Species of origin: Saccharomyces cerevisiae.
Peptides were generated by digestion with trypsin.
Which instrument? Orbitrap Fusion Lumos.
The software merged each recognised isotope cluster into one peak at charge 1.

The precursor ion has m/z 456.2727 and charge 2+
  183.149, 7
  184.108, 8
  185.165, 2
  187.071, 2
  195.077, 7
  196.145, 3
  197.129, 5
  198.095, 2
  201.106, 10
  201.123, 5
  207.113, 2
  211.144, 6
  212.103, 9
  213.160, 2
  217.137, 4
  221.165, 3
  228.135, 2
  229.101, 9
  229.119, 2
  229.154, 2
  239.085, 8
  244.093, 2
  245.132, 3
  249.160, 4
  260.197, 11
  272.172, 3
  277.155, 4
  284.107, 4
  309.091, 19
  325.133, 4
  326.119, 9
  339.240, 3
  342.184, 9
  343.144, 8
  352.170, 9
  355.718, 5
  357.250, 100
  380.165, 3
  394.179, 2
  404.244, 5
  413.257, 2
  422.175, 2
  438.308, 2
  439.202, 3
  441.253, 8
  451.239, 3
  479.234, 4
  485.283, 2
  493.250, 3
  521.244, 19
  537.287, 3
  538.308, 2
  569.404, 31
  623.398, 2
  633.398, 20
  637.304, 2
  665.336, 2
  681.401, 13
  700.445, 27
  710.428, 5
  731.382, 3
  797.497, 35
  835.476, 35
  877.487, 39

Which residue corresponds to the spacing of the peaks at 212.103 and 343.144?
The spacing of 131.041 matches methionine (M), whose residue mass is 131.040.

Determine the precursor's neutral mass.
Applying (m/z − 1.00728) × 2 yields 910.531 Da.

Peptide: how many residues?
Peptide length = 8 residues.

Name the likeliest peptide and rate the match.
NPMIVPLK
Estimated probability: 0.99
Close rivals: -

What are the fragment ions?
int PL-CO at 183.149; a2 at 184.108; int IV-CO at 185.165; b2-NH3 at 195.077; int VP at 197.129; int PM-CO at 201.106; int PL at 211.144; b2 at 212.103; int IV at 213.160; int MI-CO at 217.137; int PM at 229.101; int MI at 245.132; y2 at 260.197; b3-H2O at 325.133; b3-NH3 at 326.119; y3-H2O at 339.240; int PMI at 342.184; b3 at 343.144; y3 at 357.250; y4-H2O at 438.308; b4-NH3 at 439.202; int PMIV at 441.253; b5-H2O at 537.287; int PMIVP at 538.308; y5 at 569.404; y6 at 700.445; y7 at 797.497